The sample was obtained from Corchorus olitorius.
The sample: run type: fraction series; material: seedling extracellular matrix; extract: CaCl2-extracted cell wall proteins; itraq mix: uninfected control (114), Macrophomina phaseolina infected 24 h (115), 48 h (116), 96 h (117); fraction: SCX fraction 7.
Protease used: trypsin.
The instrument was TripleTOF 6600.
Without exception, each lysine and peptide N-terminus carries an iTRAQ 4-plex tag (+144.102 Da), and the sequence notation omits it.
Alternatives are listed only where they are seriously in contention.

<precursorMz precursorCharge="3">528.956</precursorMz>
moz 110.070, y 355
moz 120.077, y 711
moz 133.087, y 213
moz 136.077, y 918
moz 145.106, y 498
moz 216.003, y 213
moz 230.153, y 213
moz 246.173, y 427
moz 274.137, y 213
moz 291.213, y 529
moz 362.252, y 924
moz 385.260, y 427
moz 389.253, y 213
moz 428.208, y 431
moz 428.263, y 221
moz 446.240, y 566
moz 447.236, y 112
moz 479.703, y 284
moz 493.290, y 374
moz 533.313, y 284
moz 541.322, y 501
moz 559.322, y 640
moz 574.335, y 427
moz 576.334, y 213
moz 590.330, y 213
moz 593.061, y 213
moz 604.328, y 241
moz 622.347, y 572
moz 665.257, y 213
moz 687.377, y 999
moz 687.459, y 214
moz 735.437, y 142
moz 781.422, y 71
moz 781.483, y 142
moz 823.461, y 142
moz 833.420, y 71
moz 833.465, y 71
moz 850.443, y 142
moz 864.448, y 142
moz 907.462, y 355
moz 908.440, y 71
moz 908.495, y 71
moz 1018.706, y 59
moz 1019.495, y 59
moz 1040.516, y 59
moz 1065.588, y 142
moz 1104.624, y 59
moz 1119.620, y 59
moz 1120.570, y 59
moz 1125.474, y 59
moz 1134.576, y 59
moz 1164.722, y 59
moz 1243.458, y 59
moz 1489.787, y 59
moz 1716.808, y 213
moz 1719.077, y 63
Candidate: EATIQYIEMAK - 99%
PTMs: only the fixed ones
Monoisotopic mass: 1583.8473 Da
Matched intensity: 48%
Protein's organism: Corchorus olitorius
Residues whose order the peaks leave open: E1-T3
Assignments: 136.077 [imm. Y], 145.106 [intact tag], 291.213 [y1], 362.252 [y2], 446.240 [b3], 447.236 [b3 M+1], 493.290 [y3], 541.322 [b4-H2O], 559.322 [b4], 604.328 [y4-H2O], 622.347 [y4], 687.377 [b5], 735.437 [y5], 833.420 [b6-NH3], 850.443 [b6]